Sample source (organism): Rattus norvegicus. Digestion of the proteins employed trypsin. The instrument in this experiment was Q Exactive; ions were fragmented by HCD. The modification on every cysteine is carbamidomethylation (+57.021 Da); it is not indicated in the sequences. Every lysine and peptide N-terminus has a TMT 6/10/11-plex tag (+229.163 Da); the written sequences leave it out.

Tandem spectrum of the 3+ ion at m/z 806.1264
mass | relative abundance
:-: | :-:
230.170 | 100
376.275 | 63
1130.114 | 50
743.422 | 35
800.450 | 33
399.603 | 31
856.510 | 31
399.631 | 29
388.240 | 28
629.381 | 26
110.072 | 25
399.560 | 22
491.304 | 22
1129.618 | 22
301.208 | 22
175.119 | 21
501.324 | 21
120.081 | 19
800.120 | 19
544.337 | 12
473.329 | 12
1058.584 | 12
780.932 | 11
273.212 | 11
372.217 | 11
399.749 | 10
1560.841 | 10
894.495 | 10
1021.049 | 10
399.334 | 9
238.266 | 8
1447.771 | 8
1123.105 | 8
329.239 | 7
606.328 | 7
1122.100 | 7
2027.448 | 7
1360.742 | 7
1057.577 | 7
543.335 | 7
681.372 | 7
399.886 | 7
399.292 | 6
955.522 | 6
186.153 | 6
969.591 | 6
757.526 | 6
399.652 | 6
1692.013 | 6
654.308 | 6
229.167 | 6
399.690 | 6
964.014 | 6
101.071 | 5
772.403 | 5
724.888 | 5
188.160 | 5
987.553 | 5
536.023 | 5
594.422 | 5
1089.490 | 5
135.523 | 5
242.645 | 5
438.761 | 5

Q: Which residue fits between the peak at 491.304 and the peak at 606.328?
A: Difference 115.024, in line with aspartate (D) (residue mass 115.027).

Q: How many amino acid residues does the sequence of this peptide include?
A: Length: 18 residues.

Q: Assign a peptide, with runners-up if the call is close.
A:
#1 ASLQNLLSASQAQLRDDK 99%

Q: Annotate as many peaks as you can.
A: y1 376.28, y2 491.30, y3 606.33, y10 1360.74, y11 1447.77, y12 2+ 780.93, y14 2+ 894.50, y17 2+ 1058.58, b1 301.21, b2 388.24, b3 501.32, b4 629.38, b5 743.42, b6 856.51, b7 969.59, b17 2+ 1021.05, y7-NH3 1057.58, a1 273.21, a3 473.33, prec-H2O 3+ 800.12, prec-NH3 3+ 800.45, Imm-Q 101.07, whole tag 230.17

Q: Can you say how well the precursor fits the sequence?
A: Error in ppm: +3.6 (calculated m/z 806.1235).

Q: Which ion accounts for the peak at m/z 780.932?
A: For m/z 780.932, the assignment is y12 2+: the last 12 residues (LSASQAQLRDDK), charge 2+.

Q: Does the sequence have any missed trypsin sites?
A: Yes, 1: after R15.